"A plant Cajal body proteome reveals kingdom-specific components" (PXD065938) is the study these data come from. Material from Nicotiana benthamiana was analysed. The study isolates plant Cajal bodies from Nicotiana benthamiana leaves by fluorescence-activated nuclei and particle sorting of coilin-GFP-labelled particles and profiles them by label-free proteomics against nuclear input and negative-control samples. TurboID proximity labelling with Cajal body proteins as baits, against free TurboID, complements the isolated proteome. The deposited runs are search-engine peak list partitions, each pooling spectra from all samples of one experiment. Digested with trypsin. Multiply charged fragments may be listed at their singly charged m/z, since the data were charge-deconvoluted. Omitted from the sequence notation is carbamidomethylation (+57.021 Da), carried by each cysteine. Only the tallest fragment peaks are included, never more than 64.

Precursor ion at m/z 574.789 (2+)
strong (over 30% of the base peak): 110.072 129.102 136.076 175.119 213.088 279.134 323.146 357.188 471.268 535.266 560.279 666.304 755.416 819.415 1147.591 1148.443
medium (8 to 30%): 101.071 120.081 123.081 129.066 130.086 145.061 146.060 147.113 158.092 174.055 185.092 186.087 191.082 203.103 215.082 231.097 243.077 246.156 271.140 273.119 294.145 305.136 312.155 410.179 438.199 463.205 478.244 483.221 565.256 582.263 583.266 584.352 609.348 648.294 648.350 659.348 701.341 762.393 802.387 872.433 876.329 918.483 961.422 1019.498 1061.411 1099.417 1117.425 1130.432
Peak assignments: 175.12 y1 +R, 478.24 y4 +GM[Oxidation]V, 535.27 y5 +G, 648.35 y6 +L, 762.39 y7 +N, 819.42 y8 +G, 918.48 y9 +V, 231.10 b2 +ET, 158.09 y1-NH3, 471.27 y5-CH4SO, 584.35 y6-CH4SO, 755.42 y8-CH4SO, 802.39 y8-NH3, 213.09 b2-H2O, 312.16 b3-H2O, 483.22 b5-H2O, 203.10 a2, 271.14 internal VGN
Top candidate: ETVGNLGGM[Oxidation]VR, probability 0.99
Modified residues: oxidation on M9
Chemical formula: C46H81N15O17S
Monoisotopic mass: 1147.5656 Da
Backbone bonds with an ion: 7 of 10
Precursor neutral mass: 1147.563 Da
Order taken from the database: E1-T2, G8-V10